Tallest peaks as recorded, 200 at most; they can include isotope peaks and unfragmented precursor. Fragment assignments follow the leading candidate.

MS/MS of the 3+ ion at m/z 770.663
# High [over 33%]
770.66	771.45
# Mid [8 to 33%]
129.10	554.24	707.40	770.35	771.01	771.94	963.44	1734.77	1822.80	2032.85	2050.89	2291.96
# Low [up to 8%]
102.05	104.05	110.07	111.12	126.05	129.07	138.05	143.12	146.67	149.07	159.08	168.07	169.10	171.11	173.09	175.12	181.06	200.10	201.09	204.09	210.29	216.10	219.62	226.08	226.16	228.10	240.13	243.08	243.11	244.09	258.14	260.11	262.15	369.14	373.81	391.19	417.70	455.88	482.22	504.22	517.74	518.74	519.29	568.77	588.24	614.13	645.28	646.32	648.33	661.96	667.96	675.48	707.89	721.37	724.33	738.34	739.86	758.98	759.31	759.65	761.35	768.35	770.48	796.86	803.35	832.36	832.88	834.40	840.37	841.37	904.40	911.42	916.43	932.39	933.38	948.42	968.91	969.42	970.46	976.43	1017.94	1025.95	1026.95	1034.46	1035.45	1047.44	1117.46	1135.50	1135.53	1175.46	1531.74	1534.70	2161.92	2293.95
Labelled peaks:
- 391.19: y3 +RES
- 519.29: y4 +K
- 648.33: y5 +E
- 834.40: y7 +GE
- 417.70: y7++
- 963.44: y8 +E
- 482.22: y8++
- 1034.46: y9 +A
- 517.74: y9++
- 1135.53: y10 +T
- 645.28: b5
- 803.35: b7 +SA
- 932.39: b8 +E
- 1175.46: b10 +NE
- 588.24: b10++
- 102.05: imm. E
- 104.05: imm. M
Putative IDs:
* RMQNDSAENETAEGEEKRES | 0.90
Elemental formula: C88H144N30O41S | Calculated mass: 2308.9826 Da | Explained intensity: 12% | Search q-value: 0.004 | Protein match: Caldesmon 1 (Cald1, E9QA15) | Position in protein: 136-155 | Order not shown by the fragments: R1-D5, S6-A7, N9-E10, G14-E15, R18-S20

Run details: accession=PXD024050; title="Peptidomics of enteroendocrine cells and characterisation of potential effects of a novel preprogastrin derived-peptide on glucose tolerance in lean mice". The biological material was derived from Mus musculus. Prep note: protease digestion skipped. MS used: Q Exactive.